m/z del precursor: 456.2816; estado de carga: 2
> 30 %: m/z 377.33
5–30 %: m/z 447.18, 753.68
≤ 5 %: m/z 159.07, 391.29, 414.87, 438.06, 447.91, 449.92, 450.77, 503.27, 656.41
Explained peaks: 753.68 y7 | 377.33 y7²⁺ | 159.07 b2 +SA | 447.18 prec-H2O²⁺
Proposed sequence: SAPPVSLIK
Estimated confidence: 75%
Runners-up: nothing close

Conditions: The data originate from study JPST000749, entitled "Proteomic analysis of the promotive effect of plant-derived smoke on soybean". Digestion protease: trypsin. Which instrument? LTQ Orbitrap. Fragment m/z values are accurate only to about 0.5.